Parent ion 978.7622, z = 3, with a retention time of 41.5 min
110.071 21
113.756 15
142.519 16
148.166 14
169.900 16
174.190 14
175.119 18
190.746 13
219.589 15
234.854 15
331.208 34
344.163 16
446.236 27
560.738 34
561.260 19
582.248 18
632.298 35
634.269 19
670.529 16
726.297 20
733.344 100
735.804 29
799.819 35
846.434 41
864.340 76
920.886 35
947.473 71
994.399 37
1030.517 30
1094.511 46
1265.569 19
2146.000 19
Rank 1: LDHSEHAGSGEFSDEELM(+15.99)TITADDVGR
Confidence: very strong, 99%
PTMs: oxidation on M18; Monoisotopic mass: 2933.2621 Da; Mass error: +0.9 ppm; Matched intensity: 77%; Bonds covered: 14 of 26; Source protein: ESX-3 secretion system protein EccA3 (eccA3, P9WPI3); Organism: Mycobacterium tuberculosis; Order taken from the database: L1-E5, H6-E11, S13-E15, V25-G26
Ion assignments:
* 733.34 = y7+
* 864.34 = b16++
* 947.47 = y9+
* 1094.51 = y10+
* 846.43 = y8+
* 994.40 = b18++
* 632.30 = y6+
* 799.82 = b15++
* 920.89 = b17++
* 560.74 = b11++
* 331.21 = y3+
* 1030.52 = y10-CH4SO+
* 446.24 = y4+
* 110.07 = immonium H
* 726.30 = b14-H2O++
* 561.26 = y5+
* 634.27 = b12++
* 582.25 = b5+
* 175.12 = y1+

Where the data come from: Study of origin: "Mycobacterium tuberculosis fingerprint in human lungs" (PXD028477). The study's record names Homo sapiens and Mycobacterium tuberculosis H37Rv. Recorded for this sample: material: exhaled breath condensate; extract: total protein, trypsin digest. Protease for the digest: trypsin. Mass spectrometer used: Q Exactive HF-X.